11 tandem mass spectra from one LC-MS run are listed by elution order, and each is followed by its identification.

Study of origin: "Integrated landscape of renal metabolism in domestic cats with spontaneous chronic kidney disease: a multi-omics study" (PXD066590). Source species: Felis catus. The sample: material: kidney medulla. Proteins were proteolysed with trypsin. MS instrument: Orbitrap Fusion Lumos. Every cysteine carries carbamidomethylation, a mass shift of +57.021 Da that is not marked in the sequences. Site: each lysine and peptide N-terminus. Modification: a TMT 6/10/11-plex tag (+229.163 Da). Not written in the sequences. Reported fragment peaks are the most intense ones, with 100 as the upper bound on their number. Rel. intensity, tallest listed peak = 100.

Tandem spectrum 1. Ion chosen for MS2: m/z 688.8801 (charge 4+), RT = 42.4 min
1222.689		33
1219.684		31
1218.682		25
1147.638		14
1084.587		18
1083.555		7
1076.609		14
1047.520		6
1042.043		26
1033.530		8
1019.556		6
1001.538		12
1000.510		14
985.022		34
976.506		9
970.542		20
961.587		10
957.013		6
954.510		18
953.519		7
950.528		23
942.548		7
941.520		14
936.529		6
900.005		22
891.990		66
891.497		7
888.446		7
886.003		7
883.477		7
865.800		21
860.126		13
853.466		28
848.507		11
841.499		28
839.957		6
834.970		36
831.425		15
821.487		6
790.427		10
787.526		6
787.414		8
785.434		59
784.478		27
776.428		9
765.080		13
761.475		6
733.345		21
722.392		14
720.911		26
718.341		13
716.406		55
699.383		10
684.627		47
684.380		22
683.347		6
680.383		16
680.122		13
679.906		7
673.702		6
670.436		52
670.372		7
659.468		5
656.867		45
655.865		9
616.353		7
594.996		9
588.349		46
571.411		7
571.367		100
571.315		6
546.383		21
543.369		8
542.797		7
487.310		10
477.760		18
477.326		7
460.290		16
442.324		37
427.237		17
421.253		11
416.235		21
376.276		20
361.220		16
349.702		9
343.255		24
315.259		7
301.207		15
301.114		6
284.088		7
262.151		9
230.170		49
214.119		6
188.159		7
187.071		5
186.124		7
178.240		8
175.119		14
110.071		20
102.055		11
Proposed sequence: LVEVNGENVEKETHQQVVSR, probability 0.99
Interpreted peaks:
- y1+ +R, 175.119
- y2+ +S, 262.151
- y3+ +V, 361.220
- y4+ +V, 460.290
- y5+ +Q, 588.349
- y6+ +Q, 716.406
- y7+ +H, 853.466
- y7++, 427.237
- y8+ +T, 954.510
- y8++, 477.760
- y9+ +E, 1083.555
- y10++ +K, 720.911
- y11++ +E, 785.434
- y12++ +V, 834.970
- y13++ +N, 891.990
- y13+++, 594.996
- y15++ +GE, 985.022
- y16++ +N, 1042.043
- b1+ +L, 343.255
- b2+ +V, 442.324
- b3+ +E, 571.367
- b4+ +V, 670.436
- b5+ +N, 784.478
- b6+ +G, 841.499
- b7+ +E, 970.542
- b8+ +N, 1084.587
- b12++, 900.005
- b13++ +T, 950.528
- b15+++ +HQ, 722.392
- b16+++ +Q, 765.080
- y6-NH3+, 699.383
- y6-H2O++, 349.702
- y11-H2O++, 776.428
- y13-NH3++, 883.477
- y15-NH3++, 976.506
- y16-NH3++, 1033.530
- b7-NH3+, 953.519
- b12-NH3++, 891.497
- b13-H2O++, 941.520
- a1+, 315.259
- a3+, 543.369
- a7+, 942.548
- parent-H2O++++, 684.380
- parent-NH3++++, 684.627
- int VN-CO, 186.124
- int GE, 187.071
- int VN, 214.119
- int NGE, 301.114
- int EK, 487.310
- int EKE, 616.353
- imm E, 102.055
- imm H, 110.071
- whole tag, 230.170

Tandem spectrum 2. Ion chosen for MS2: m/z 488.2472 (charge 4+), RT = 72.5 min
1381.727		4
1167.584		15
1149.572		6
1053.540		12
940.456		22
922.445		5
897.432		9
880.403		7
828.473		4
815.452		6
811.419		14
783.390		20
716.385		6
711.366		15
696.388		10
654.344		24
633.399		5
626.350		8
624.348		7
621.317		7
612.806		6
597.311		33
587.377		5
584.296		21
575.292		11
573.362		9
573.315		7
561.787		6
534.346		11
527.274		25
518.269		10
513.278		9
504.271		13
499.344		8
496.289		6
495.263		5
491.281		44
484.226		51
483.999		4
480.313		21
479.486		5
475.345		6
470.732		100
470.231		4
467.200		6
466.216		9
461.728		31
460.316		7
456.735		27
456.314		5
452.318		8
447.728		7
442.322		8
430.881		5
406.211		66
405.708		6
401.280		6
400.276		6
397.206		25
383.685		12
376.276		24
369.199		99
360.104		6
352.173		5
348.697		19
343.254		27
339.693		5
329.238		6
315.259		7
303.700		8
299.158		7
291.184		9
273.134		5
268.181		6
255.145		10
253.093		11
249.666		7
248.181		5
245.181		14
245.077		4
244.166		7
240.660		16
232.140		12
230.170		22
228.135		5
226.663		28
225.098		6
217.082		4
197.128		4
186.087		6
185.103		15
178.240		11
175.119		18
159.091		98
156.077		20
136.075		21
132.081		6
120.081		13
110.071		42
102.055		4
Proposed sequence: LHTDDELNWLDHGR, probability 0.99
Interpreted peaks:
- y1+ +R, 175.119
- y2+ +G, 232.140
- y3+ +H, 369.199
- y3++, 185.103
- y4+ +D, 484.226
- y5+ +L, 597.311
- y5++, 299.158
- y6+ +W, 783.390
- y7+ +N, 897.432
- b1+ +L, 343.254
- b2+ +H, 480.313
- b2++, 240.660
- b3++ +T, 291.184
- b4+ +D, 696.388
- b4++, 348.697
- b5+ +D, 811.419
- b5++, 406.211
- b6+ +E, 940.456
- b6++, 470.732
- b7+ +L, 1053.540
- b7++, 527.274
- b8+ +N, 1167.584
- b8++, 584.296
- y3-NH3+, 352.173
- y4-H2O+, 466.216
- y4-NH3+, 467.200
- y6-NH3++, 383.685
- y7-NH3+, 880.403
- b4-H2O++, 339.693
- b5-H2O++, 397.206
- b6-H2O+, 922.445
- b6-H2O++, 461.728
- b7-H2O++, 518.269
- b8-H2O+, 1149.572
- b8-H2O++, 575.292
- a1+, 315.259
- a2+, 452.318
- int TD, 217.082
- int DH-CO, 225.098
- int LN, 228.135
- int DE, 245.077
- int DH, 253.093
- int DDE, 360.104
- imm E, 102.055
- imm H, 110.071
- imm W, 159.091
- whole tag, 230.170

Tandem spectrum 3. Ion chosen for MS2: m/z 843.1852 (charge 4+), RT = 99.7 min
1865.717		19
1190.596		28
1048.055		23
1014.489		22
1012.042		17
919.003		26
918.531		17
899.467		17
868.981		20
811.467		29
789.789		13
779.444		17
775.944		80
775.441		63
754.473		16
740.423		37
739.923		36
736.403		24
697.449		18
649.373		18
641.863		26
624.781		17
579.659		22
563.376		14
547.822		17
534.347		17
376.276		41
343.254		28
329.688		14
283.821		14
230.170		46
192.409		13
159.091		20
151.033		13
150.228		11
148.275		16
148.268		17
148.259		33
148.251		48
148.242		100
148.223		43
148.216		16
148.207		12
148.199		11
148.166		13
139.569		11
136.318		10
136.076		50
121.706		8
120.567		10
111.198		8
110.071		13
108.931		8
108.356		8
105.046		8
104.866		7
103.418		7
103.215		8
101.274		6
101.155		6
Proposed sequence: HGKPTDSTPVAWTQEYVDYSDSAK, probability 0.90
Interpreted peaks:
- y1+ +K, 376.276
- y3+ +SA, 534.347
- y4+ +D, 649.373
- y5+ +S, 736.403
- y6+ +Y, 899.467
- y7+ +D, 1014.489
- b6++, 547.822
- b8++ +ST, 641.863
- b10++ +PV, 739.923
- b11++ +A, 775.441
- b13++ +WT, 919.003
- imm H, 110.071
- imm Y, 136.076
- imm W, 159.091
- whole tag, 230.170
- b10++ 13C, 740.423
- b11++ 13C, 775.944

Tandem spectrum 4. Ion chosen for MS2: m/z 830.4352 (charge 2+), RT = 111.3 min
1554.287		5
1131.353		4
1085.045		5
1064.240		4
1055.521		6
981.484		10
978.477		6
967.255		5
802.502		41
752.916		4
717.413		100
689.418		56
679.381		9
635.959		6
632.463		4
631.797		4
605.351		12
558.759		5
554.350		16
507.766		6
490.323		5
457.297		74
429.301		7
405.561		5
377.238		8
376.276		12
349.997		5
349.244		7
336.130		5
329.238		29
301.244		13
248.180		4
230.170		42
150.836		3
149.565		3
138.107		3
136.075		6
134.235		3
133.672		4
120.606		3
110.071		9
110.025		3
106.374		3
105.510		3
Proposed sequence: FLDNFDSSEK, probability 0.90
Interpreted peaks:
- y1+ +K, 376.276
- y4+ +SSE, 679.381
- y7+ +NFD, 1055.521
- b1+ +F, 377.238
- b2+ +L, 490.323
- b3+ +D, 605.351
- b6+ +NFD, 981.484
- a1+, 349.244
- whole tag, 230.170

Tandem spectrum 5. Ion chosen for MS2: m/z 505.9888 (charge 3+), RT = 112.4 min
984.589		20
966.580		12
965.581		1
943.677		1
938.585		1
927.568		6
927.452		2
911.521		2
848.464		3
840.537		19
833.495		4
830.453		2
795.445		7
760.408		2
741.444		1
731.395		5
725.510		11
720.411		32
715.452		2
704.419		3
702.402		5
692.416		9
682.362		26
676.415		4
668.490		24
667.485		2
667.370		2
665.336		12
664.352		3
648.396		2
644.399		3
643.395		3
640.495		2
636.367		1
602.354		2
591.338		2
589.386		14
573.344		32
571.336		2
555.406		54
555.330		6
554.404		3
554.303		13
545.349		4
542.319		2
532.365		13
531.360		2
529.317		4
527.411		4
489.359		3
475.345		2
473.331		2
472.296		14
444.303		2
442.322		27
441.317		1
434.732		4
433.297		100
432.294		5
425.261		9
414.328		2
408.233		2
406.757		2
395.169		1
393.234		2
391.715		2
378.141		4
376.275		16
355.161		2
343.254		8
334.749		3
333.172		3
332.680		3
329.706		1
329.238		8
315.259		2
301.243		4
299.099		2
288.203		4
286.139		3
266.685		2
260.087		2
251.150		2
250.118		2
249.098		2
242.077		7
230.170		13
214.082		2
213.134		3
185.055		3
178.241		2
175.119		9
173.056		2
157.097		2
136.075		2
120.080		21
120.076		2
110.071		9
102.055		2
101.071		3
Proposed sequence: VIILGDSGVGK, probability 0.99
Interpreted peaks:
- y1+ +K, 376.275
- y2+ +G, 433.297
- y3+ +V, 532.365
- y3++, 266.685
- y4+ +G, 589.386
- y5+ +S, 676.415
- y7+ +GD, 848.464
- b1+ +V, 329.238
- b2+ +I, 442.322
- b3+ +I, 555.406
- b4+ +L, 668.490
- b5+ +G, 725.510
- b6+ +D, 840.537
- b7+ +S, 927.568
- b8+ +G, 984.589
- y5-H2O++, 329.706
- y7-H2O+, 830.453
- b8-H2O+, 966.580
- a1+, 301.243
- a2+, 414.328
- a3+, 527.411
- a4+, 640.495
- int GV, 157.097
- int GD, 173.056
- int GDS-H2O, 242.077
- int GDS, 260.087
- int LGD, 286.139
- whole tag, 230.170

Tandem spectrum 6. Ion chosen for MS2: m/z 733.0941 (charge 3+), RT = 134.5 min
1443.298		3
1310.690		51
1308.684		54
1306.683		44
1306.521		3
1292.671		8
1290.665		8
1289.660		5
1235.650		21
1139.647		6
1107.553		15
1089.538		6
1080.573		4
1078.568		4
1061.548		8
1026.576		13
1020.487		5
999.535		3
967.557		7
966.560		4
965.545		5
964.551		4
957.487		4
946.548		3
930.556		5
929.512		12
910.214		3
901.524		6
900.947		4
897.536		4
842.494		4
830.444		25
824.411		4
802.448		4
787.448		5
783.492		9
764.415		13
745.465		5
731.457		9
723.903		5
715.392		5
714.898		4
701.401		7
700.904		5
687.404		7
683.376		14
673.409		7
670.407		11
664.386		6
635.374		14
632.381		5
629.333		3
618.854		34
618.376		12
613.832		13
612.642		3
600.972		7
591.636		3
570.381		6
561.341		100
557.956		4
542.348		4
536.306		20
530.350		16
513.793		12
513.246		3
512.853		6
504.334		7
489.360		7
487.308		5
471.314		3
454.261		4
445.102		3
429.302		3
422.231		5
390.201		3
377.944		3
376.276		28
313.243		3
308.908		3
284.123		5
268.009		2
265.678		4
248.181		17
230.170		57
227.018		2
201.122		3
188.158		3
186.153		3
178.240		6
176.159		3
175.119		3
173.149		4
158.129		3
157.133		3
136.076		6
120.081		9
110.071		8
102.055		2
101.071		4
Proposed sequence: LQAQLNELQAQLNQK, probability 0.90
Interpreted peaks:
- y1+ +K, 376.276
- y2+ +Q, 504.334
- y3+ +N, 618.376
- y4+ +L, 731.457
- y6+ +AQ, 930.556
- b2+ +LQ, 471.314
- b3+ +A, 542.348
- b4+ +Q, 670.407
- b5+ +L, 783.492
- b6+ +N, 897.536
- b7+ +E, 1026.576
- y2-NH3+, 487.308
- y5-NH3+, 842.494
- imm Q, 101.071
- imm E, 102.055
- whole tag, 230.170

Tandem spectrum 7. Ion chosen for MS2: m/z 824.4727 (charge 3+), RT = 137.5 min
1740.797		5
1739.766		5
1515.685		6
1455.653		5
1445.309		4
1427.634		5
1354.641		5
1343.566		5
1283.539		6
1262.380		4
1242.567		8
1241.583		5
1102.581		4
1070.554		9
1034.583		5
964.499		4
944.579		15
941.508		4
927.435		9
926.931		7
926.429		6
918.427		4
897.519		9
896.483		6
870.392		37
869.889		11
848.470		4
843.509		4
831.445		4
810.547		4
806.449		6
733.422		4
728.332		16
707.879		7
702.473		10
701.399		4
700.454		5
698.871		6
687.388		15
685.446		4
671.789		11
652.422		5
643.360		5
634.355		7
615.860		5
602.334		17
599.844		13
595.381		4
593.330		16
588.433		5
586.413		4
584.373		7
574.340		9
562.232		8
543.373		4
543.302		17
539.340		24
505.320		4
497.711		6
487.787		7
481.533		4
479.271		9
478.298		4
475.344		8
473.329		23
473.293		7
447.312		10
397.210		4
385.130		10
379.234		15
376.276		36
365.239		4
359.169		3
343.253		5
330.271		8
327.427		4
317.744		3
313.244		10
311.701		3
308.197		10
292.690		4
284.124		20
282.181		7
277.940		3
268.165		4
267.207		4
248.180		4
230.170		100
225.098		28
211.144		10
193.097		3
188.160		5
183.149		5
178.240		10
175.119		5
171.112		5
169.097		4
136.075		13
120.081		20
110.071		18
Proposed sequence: LYLSHNQLSEIPFNLPK, probability 0.99
Interpreted peaks:
- y1+ +K, 376.276
- y2+ +P, 473.329
- y3+ +L, 586.413
- y4+ +N, 700.454
- y6+ +PF, 944.579
- b1+ +L, 343.253
- b6++, 479.271
- b7++ +Q, 543.302
- b8++ +L, 599.844
- b9++ +S, 643.360
- b10++ +E, 707.879
- y12-NH3++, 806.449
- b9-H2O++, 634.355
- b10-H2O++, 698.871
- int PFN, 359.169
- imm H, 110.071
- imm F, 120.081
- imm Y, 136.075
- whole tag, 230.170
Likely co-fragmented peptide: GISAEPLFTGYCDYEYK [z=3] - y2+ 539.340, b5+ 687.388, y4+ 831.445, b7+ 897.519, y9+ 1427.634

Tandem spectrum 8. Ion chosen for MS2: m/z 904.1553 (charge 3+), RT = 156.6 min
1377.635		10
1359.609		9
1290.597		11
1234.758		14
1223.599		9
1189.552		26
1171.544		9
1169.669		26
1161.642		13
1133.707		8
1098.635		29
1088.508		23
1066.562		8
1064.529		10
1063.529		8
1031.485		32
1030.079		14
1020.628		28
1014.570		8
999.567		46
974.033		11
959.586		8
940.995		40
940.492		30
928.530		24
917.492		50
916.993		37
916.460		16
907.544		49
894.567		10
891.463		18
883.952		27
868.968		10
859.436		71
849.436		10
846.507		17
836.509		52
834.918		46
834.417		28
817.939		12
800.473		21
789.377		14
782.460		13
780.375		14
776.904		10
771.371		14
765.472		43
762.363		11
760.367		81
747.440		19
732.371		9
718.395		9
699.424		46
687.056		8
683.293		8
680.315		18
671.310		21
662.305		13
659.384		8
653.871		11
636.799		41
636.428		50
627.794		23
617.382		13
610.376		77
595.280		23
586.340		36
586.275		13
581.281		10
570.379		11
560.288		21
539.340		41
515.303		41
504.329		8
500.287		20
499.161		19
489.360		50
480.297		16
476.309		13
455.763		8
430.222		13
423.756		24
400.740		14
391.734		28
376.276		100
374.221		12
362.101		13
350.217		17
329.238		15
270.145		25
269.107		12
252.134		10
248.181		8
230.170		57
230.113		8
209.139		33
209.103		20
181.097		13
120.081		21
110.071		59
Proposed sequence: SQDAEVGDGTTSVTLLAAEFLK, probability 0.99
Interpreted peaks:
- y1+ +K, 376.276
- y2+ +L, 489.360
- y3+ +F, 636.428
- y4+ +E, 765.472
- y5+ +A, 836.509
- y6+ +A, 907.544
- y7+ +L, 1020.628
- y8+ +L, 1133.707
- y9+ +T, 1234.758
- b3+ +SQD, 560.288
- b5+ +AE, 760.367
- b6+ +V, 859.436
- b7+ +G, 916.460
- b8+ +D, 1031.485
- b9+ +G, 1088.508
- b10+ +T, 1189.552
- b11+ +T, 1290.597
- b12+ +S, 1377.635
- b10-H2O+, 1171.544
- a5+, 732.371
- imm F, 120.081
- whole tag, 230.170

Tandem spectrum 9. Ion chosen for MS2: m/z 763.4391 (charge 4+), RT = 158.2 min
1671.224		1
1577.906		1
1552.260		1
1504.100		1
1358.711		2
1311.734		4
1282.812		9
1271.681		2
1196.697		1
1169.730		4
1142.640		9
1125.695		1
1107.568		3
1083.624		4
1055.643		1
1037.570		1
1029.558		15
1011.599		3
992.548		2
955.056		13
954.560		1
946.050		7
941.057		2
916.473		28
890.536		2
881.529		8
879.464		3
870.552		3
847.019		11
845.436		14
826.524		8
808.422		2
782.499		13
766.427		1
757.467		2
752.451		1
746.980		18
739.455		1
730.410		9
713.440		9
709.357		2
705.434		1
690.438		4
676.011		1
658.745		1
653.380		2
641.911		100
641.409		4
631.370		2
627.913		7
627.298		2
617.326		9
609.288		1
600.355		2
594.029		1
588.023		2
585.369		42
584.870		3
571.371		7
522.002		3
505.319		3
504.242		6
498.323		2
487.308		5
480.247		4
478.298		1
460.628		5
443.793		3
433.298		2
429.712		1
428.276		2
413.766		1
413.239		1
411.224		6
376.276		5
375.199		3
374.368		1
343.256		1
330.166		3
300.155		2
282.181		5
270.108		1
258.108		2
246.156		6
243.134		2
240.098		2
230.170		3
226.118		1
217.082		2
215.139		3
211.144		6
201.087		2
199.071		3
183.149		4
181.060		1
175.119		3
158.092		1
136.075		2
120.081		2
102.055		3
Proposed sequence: GLKESPVIPLAESELLADILEEAR, probability 0.99
Interpreted peaks:
- y1+ +R, 175.119
- y2+ +A, 246.156
- y3+ +E, 375.199
- y4+ +E, 504.242
- y5+ +L, 617.326
- y6+ +I, 730.410
- y7+ +D, 845.436
- y8+ +A, 916.473
- y9+ +L, 1029.558
- y10+ +L, 1142.640
- y11+ +E, 1271.681
- y12+ +S, 1358.711
- b4++, 443.793
- b5++ +S, 487.308
- b7+ +PV, 1169.730
- b7++, 585.369
- b8+ +I, 1282.812
- b8++, 641.911
- b9++ +P, 690.438
- b10++ +L, 746.980
- b11++ +A, 782.499
- b12++ +E, 847.019
- b13++ +S, 890.536
- b14++ +E, 955.056
- b15++ +L, 1011.599
- y1-NH3+, 158.092
- b5-H2O++, 478.298
- b13-H2O++, 881.529
- b14-H2O++, 946.050
- int IP-CO, 183.149
- int ES-H2O, 199.071
- int AE, 201.087
- int IP, 211.144
- int EL-CO, 215.139
- int ES, 217.082
- int EL, 243.134
- int PLA, 282.181
- int LAD, 300.155
- int SEL, 330.166
- int PLAE, 411.224
- int LLAD, 413.239
- int PLAESE, 627.298
- imm E, 102.055
- whole tag, 230.170

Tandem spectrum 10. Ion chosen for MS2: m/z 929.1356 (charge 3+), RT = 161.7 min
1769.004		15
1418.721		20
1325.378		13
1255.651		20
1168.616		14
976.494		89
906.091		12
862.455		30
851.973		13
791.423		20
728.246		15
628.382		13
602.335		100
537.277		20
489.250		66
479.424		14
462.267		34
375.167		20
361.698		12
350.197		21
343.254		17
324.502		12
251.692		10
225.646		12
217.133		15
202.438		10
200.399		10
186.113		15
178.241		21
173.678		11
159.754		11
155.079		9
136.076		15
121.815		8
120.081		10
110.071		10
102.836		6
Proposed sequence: GSDIPYNPFFYSYTLLTDSSIR, probability 0.90
Interpreted peaks:
- y4+, 462.267
- y7+ +LTD, 791.423
- y10+ +YTL, 1168.616
- y11+ +S, 1255.651
- y12+ +Y, 1418.721
- b3+ +GSD, 489.250
- b4+ +I, 602.335
- b6+ +PY, 862.455
- b7+ +N, 976.494
- int PYN, 375.167
- imm F, 120.081
- imm Y, 136.076

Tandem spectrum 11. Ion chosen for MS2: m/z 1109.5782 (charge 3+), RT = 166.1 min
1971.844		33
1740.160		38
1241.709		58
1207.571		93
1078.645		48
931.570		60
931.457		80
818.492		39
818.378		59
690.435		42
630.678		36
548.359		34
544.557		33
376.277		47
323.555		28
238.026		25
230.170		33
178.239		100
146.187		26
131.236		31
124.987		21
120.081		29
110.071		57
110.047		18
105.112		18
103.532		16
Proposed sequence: SEEENLFEIITADEVHYFLQAATAK, probability 0.90
Interpreted peaks:
- y1+ +K, 376.277
- y3+ +TA, 548.359
- y5+ +AA, 690.435
- y6+ +Q, 818.492
- y7+ +L, 931.570
- y8+ +F, 1078.645
- y9+ +Y, 1241.709
- b5+, 818.378
- b6+ +L, 931.457
- b8+ +FE, 1207.571
- imm H, 110.071
- imm F, 120.081
- whole tag, 230.170